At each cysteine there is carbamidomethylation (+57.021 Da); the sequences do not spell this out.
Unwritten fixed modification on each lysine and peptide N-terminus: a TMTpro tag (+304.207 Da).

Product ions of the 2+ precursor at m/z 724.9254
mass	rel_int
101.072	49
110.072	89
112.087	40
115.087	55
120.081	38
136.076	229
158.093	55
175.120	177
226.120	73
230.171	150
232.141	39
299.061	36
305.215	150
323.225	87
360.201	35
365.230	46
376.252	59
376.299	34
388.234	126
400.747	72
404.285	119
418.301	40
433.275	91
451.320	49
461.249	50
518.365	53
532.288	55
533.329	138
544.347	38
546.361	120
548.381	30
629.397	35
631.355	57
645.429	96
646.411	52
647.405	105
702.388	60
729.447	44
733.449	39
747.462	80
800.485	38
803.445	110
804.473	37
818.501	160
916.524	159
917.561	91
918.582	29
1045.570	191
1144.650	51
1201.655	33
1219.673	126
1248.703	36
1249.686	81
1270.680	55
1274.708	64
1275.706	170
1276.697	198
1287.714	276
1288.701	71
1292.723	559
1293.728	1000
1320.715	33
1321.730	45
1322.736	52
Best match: VEITAVATQGR, probability 0.99
Modified residues: only the fixed ones
Share of listed intensity explained: 29%
Cleavages seen: 10 of 10
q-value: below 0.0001
Measured neutral mass: 1447.836 Da
Order not shown by the fragments: none
Ion assignments: imm Q = 101.07; imm R-17 = 112.09; y1-17 = 158.09; y1 = 175.12; y2 = 232.14; whole tag = 305.22; y3 = 360.20; b1 = 404.29; y4 = 461.25; y5 = 532.29; b2 = 533.33; y6 = 631.36; b3 = 646.41; y7 = 702.39; b4-18 = 729.45; b4 = 747.46; b5-18 = 800.49; y8 = 803.45; b5 = 818.50; y9 = 916.52; b6 = 917.56; y10 = 1045.57

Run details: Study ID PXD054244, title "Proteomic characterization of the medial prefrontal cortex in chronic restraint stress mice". The biological source of the sample is Mus musculus. Sample details: material: medial prefrontal cortex. Digestion: trypsin. Note that the instrument was Orbitrap Fusion Lumos.